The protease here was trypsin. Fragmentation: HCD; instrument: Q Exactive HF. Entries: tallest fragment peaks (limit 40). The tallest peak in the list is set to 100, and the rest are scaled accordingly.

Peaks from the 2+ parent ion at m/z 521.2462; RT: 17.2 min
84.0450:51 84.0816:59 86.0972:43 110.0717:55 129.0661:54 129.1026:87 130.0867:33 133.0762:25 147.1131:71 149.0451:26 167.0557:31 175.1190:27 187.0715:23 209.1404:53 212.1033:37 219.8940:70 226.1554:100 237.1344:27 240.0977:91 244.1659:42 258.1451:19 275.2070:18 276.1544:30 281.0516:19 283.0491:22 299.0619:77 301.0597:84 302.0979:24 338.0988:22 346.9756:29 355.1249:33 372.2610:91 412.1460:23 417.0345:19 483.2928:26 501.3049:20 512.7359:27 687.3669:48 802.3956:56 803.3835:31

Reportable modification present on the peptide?
Yes. The peptide carries the following: cyclisation to pyroglutamate on the N-terminus.

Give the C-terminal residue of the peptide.
Lysine (K).

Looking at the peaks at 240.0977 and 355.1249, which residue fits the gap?
A difference of 115.0272 is observed; it matches aspartate (D), residue mass 115.0269.

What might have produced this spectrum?
(pyro)-QQDGEEPKK, 0.99

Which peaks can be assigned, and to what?
147.11	y1
275.21	y2
372.26	y3
501.30	y4
687.37	y6
802.40	y7
240.10	b2
355.12	b3
412.15	b4
129.10	y1-H2O
130.09	y1-NH3
483.29	y4-H2O
338.10	b3-NH3
84.05	a1
212.10	a2
512.74	precursor-NH3++
302.10	int DGE
84.08	immonium K-NH3

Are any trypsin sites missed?
1 (after K8).